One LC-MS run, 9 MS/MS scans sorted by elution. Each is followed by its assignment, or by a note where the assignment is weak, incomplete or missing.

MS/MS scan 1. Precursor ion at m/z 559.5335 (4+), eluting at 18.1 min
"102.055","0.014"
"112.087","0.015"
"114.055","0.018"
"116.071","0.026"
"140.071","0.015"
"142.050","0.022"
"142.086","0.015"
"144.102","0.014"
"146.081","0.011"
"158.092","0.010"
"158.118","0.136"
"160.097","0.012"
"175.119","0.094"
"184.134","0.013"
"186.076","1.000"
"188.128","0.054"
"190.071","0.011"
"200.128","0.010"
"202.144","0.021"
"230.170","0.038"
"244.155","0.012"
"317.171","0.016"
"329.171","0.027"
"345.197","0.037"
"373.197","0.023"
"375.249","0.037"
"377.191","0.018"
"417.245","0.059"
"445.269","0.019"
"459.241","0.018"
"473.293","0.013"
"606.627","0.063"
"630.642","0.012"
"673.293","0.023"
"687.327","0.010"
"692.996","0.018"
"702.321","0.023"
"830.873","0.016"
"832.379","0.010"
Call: (+229.16)-DNQDREENDK(+229.16)DLER at M+1 (medium, 80%); something unlisted (very low, 20%)
Labelled peaks:
y1: 175.119
b11+++: 606.627
y3: 417.245
intact tag: 230.170
b1: 345.197
b4: 702.321
b9++: 673.293
y5++: 445.269
b2: 459.241
immonium R-NH3: 112.087
immonium E: 102.055
y13+++: 630.642
y1-NH3: 158.092

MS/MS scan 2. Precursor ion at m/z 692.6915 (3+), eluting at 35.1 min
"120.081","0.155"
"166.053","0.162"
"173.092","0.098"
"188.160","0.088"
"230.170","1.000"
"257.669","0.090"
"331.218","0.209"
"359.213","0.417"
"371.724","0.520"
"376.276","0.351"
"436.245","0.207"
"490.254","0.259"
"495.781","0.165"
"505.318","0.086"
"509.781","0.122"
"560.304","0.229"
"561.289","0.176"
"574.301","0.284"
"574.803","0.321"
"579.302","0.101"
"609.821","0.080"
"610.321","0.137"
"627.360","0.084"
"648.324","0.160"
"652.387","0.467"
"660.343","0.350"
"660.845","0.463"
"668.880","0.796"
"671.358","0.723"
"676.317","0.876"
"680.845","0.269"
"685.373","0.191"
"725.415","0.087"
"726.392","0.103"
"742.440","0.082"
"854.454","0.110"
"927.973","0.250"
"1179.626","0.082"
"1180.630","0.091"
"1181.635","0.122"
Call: (+229.16)-EMAN(+0.98)M(+15.99)K(+229.16)EDFEK(+229.16) (high, 99%)
Modified residues: a TMT 6/10/11-plex tag on the N-terminus, deamidation on N4, oxidation on M5, a TMT 6/10/11-plex tag on K6 and a TMT 6/10/11-plex tag on K11; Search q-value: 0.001; Source protein: Myosin-4 (Myh4, Q5SX39)
Labelled peaks:
intact tag: 230.170
b4: 676.317
precursor-CH4SO+++: 671.358
y3: 652.387
b1: 359.213
y1: 376.276
b2: 490.254
a1: 331.218
b3: 561.289
a4: 648.324
immonium F: 120.081
y2: 505.318
y6++: 627.360

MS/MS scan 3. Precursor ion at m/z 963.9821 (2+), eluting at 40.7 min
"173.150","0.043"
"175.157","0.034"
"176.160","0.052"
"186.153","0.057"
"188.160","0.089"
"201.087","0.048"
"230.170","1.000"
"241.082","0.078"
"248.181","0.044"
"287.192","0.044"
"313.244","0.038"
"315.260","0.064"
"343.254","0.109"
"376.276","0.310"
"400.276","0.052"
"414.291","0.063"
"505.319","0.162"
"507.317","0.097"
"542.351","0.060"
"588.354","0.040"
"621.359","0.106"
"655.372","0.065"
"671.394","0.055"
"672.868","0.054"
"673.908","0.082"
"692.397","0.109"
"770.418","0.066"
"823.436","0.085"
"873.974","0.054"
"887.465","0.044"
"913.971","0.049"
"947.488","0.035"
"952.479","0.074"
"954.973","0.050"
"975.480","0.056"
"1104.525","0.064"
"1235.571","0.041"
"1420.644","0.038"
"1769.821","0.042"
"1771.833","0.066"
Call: (+229.16)-SAETEK(+100.02)EMANMK(+229.16) (medium, 80%); something unlisted (very low, 20%)
Labelled peaks:
intact tag: 230.170
y1: 376.276
y4: 692.397
y3: 621.359
y2: 507.317
y5: 823.436
y6: 952.479
b7: 1104.525
b6: 975.480
precursor-H2O++: 954.973
b8: 1235.571
b10: 1420.644
a6: 947.488

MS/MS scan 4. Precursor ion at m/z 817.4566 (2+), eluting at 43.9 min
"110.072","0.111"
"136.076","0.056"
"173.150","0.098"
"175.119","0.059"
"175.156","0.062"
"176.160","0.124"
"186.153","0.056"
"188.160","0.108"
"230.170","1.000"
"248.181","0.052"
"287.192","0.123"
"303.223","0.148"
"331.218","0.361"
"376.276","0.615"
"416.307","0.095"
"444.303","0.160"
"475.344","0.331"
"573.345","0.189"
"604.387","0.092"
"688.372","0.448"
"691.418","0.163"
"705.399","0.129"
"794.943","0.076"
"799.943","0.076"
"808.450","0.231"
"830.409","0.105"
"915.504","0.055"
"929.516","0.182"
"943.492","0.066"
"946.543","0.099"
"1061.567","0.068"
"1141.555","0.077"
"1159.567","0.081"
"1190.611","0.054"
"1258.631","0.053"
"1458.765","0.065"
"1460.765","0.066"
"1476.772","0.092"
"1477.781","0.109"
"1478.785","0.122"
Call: no peptide assigned

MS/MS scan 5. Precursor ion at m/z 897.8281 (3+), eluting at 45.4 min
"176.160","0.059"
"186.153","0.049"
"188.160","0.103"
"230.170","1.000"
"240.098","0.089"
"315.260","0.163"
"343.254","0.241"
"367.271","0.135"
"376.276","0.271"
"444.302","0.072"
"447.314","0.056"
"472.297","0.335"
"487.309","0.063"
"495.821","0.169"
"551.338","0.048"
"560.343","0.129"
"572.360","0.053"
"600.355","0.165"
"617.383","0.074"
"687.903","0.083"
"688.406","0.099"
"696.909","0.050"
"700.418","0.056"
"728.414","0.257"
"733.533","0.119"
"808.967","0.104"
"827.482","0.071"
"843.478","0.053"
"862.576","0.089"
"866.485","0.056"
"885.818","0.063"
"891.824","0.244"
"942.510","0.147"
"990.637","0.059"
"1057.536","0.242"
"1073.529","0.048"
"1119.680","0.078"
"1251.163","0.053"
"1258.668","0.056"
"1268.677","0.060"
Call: unidentified

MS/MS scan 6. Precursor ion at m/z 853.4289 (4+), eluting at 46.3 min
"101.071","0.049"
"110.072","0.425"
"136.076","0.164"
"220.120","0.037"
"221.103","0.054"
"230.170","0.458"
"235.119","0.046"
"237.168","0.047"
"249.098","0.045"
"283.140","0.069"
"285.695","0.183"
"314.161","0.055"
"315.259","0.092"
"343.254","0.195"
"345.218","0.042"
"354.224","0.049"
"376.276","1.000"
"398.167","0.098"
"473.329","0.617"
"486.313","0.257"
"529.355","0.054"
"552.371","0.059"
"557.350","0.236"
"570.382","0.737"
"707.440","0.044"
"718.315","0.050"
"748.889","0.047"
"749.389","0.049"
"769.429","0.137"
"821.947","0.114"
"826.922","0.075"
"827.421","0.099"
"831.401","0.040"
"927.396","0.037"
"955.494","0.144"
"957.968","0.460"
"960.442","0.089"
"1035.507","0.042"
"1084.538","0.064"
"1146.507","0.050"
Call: (+229.16)-LE(+14.02)APDADELPRSDFDPGQDTYQHPPK(+229.16) (low, 40%); something unlisted (low, 60%)
Labelled peaks:
y1: 376.276
y3: 570.382
y2: 473.329
b15++: 957.968
intact tag: 230.170
immonium H: 110.072
b2: 486.313
b3: 557.350
b1: 343.254
y3++: 285.695
immonium Y: 136.076
b7: 955.494
b5: 769.429
b13++ isotope: 827.421
DPGQ internal: 398.167
a1: 315.259
b13++: 826.922
PGQ internal: 283.140
b8: 1084.538
y3-H2O: 552.371
a3: 529.355
PRSDFD internal: 718.315
immonium Q: 101.071
y4++: 354.224
y11++ isotope: 749.389
y11++: 748.889
y2++: 237.168
HP internal: 235.119
y4: 707.440

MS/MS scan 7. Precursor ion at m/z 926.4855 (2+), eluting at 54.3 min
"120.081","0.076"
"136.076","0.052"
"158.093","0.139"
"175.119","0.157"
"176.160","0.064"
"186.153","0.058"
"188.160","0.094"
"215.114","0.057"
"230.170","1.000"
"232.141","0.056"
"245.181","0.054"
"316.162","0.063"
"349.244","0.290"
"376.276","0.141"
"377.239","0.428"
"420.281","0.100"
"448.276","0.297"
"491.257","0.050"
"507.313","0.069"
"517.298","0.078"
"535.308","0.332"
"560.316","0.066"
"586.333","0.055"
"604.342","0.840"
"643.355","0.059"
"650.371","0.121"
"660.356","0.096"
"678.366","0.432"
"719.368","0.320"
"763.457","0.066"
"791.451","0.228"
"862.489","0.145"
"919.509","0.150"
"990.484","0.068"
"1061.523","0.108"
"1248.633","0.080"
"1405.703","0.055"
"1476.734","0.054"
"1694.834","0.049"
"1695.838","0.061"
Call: (+229.16)-FASE(+14.02)IAGVDDLGTTGR (fairly high, 90%)
Modified residues: a TMT 6/10/11-plex tag on the N-terminus and methylation on E4; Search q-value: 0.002; Source protein: NADH-ubiquinone oxidoreductase 75 kDa subunit, mitochondrial (Ndufs1, Q91VD9)
Labelled peaks:
intact tag: 230.170
y6: 604.342
b4: 678.366
b1: 377.239
b3: 535.308
y7: 719.368
b2: 448.276
a1: 349.244
b5: 791.451
y1: 175.119
b7: 919.509
b6: 862.489
y1-NH3: 158.093
a4: 650.371
y11: 1061.523
a2: 420.281
b4-H2O: 660.356
b10: 1248.633
b3-H2O: 517.298
immonium F: 120.081
a3: 507.313
y10: 990.484
a5: 763.457
y3-NH3: 316.162
y2-NH3: 215.114
y2: 232.141
y6-H2O: 586.333
y5: 491.257

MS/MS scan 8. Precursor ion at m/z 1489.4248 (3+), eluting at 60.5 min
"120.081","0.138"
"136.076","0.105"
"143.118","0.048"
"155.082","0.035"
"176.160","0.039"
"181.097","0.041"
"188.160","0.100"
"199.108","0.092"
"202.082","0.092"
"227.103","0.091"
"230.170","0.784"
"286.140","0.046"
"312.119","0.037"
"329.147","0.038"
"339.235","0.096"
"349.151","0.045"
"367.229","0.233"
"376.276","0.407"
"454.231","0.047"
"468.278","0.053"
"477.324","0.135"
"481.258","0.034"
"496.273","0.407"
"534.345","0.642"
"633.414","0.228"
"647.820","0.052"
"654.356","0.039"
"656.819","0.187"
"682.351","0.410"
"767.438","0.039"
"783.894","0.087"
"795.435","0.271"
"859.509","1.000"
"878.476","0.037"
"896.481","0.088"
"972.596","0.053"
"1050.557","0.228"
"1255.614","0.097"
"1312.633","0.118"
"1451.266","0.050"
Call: (+229.16)-HEWITTEEGIGTVGISNFAQEALGDVVYC(+57.02)SLPEVGTK(+229.16) at M+1 (low, 45%); (+229.16)-HEWITTEEGIGTVGISN(+0.98)FAQEALGDVVYC(+57.02)SLPEVGTK(+229.16) (very low, 35%); (+229.16)-HEWITTEEGIGTVGISNFAQ(+0.98)EALGDVVYC(+57.02)SLPEVGTK(+229.16) (very low, 10%)
The extra dalton could be deamidation or an isotope peak.
Source protein: Glycine cleavage system H protein, mitochondrial (Gcsh, Q91WK5)
Labelled peaks, assuming the first:
y6: 859.509
intact tag: 230.170
y3: 534.345
b3: 682.351
b2: 496.273
y1: 376.276
b4: 795.435
b1: 367.229
y4: 633.414
b9++: 656.819
immonium F: 120.081
y2: 477.324
b9: 1312.633
immonium Y: 136.076
b8: 1255.614
a1: 339.235
PE-CO internal: 199.108
SN internal: 202.082
PE internal: 227.103
b5: 896.481
a2: 468.278
y7: 972.596
b9-H2O++: 647.820
LGD internal: 286.140
SNF internal: 349.151
a3: 654.356
a4: 767.438
AQE internal: 329.147
b5-H2O: 878.476

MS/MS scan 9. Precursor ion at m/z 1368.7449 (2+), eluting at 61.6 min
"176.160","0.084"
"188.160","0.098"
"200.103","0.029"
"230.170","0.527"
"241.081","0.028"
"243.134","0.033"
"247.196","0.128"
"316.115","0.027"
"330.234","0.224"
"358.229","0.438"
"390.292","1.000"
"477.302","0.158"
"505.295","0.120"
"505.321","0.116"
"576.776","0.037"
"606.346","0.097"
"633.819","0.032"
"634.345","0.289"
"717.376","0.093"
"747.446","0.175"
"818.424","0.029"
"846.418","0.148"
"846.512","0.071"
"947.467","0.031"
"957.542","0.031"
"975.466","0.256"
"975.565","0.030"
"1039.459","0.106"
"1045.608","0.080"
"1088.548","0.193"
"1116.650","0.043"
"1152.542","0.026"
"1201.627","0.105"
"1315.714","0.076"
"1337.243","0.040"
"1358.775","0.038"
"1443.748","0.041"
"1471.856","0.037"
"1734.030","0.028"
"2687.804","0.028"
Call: not identified

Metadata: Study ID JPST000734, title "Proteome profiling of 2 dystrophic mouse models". organism=Mus musculus. Sample details: strain: C57BL/6 background; material: tibialis anterior muscle; health: mixed: healthy and Duchenne muscular dystrophy models; time: 16 weeks of age; multiplexed genotypes: wild type, mdx, mdx52 (3 mice each); fraction: IEF fraction 25. enzyme=trypsin. The instrument in this experiment was Q Exactive; ions were fragmented by HCD.